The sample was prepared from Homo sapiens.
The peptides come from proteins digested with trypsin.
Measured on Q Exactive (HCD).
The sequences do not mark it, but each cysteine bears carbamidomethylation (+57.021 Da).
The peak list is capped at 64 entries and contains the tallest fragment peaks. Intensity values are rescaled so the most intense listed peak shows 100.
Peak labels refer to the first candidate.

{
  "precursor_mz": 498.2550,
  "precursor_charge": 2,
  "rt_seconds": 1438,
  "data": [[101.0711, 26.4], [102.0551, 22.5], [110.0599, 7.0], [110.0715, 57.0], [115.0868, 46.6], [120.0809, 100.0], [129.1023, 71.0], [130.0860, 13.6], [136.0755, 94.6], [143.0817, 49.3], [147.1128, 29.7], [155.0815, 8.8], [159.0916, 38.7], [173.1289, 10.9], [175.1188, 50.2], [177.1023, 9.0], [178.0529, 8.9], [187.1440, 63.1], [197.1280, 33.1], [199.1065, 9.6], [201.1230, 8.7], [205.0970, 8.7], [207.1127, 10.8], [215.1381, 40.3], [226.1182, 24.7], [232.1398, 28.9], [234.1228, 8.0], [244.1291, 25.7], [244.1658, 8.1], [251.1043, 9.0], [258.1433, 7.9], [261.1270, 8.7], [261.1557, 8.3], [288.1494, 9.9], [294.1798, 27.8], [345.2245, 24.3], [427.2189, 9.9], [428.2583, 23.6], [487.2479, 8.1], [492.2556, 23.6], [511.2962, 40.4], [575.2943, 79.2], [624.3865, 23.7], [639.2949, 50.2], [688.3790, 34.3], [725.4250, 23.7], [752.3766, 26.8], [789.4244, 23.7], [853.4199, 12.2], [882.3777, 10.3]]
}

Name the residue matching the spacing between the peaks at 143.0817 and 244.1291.
A gap of 101.0474 fits threonine (T), residue mass 101.0477.

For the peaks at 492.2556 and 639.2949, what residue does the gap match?
The gap comes to 147.0393. The residue that fits is methionine (M) with oxidation, residue mass 147.0354.

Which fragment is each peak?
  115.0868 a2
  143.0817 b2
  175.1188 y1
  226.1182 b3-H2O
  232.1398 y2
  244.1291 b3
  345.2245 y3
  427.2189 y7++
  428.2583 y4-CH4SO
  492.2556 y4
  575.2943 y5-CH4SO
  639.2949 y5
  688.3790 y6-CH4SO
  752.3766 y6
  789.4244 y7-CH4SO
  853.4199 y7

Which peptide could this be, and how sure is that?
* AATLM(+15.99)M(+15.99)LGR (99%)

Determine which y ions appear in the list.
y1, y2, y3, y4, y5, y6 and y7.

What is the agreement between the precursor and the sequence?
With a calculated m/z of 498.2543, the error comes to +1.5 ppm.

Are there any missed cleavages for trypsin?
Count: 0.